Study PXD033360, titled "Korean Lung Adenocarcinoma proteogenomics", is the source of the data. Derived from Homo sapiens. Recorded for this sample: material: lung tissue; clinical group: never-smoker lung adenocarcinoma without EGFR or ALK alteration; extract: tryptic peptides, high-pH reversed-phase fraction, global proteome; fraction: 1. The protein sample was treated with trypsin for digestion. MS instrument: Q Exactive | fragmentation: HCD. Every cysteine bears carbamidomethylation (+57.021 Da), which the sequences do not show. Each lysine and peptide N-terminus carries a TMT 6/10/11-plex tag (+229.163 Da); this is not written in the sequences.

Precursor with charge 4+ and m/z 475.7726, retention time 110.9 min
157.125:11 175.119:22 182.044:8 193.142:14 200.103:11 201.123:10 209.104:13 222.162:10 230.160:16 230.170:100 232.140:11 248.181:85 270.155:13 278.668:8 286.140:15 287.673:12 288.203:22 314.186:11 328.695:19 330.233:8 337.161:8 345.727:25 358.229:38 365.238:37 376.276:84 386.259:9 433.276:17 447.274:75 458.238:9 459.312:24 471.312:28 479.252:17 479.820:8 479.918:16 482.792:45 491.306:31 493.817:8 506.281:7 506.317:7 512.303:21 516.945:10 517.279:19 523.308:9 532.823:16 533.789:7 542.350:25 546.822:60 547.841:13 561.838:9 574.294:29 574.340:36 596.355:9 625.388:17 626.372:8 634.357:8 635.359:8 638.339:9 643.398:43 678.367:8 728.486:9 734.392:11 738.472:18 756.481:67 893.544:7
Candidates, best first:
#1 QIATLHAQVADM[+15.9949]K, probability 0.99
Mods: oxidation on M12 | Formula: C77[13C]8H144N20[15N]2O24S | Precursor error: -2.1 ppm | Share of listed intensity explained: 56%
Explained peaks:
  376.276 y1
  523.308 y2
  638.339 y3
  358.229 b1
  471.312 b2
  542.350 b3
  643.398 b4
  756.481 b5
  893.544 b6
  447.274 b6(2+)
  482.792 b7(2+)
  546.822 b8(2+)
  596.355 b9(2+)
  459.312 y2-CH4SO
  506.281 y2-NH3
  574.340 y3-CH4SO
  625.388 b4-H2O
  626.372 b4-NH3
  738.472 b5-H2O
  330.233 a1
  728.486 a5
  200.103 int(AQ)
  209.104 int(HA)
  286.140 int(VAD)
  337.161 int(HAQ)
  230.170 intact tag